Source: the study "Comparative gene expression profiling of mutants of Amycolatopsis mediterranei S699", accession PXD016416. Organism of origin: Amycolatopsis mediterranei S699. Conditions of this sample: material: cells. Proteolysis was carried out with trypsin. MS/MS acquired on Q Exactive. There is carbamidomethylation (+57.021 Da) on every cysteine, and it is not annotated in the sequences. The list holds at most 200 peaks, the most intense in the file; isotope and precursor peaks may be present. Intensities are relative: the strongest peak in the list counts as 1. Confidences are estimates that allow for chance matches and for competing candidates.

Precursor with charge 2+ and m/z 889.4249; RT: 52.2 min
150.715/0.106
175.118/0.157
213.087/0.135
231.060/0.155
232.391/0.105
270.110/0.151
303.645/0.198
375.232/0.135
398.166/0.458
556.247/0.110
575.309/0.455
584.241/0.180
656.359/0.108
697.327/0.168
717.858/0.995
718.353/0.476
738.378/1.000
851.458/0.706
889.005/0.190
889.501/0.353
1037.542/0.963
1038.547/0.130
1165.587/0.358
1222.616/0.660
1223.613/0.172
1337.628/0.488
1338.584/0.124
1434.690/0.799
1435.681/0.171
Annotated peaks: y1 +R = 175.118, y3 +TV = 375.232, y5 +AE = 575.309, y6 +Y = 738.378, y7 +L = 851.458, y8 +W = 1037.542, y10 +GA = 1165.587, y11 +G = 1222.616, y12 +D = 1337.628, y13 +P = 1434.690, y13^2 = 717.858, b2 +DD = 231.060, int. PD = 213.087, int. PDG = 270.110, int. PDGGA = 398.166, int. PDGGAW = 584.241, y8 13C = 1038.547, y11 13C = 1223.613, y13 13C = 1435.681
Sequence: DDLPDGGAWLYAETVR [high]
Elemental formula: C79H116N20O27
Calculated mass: 1776.8319 Da
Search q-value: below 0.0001
Neutral mass: 1776.835 Da
Order not fixed by the main ion series: G7-A8, A12-E13, T14-V15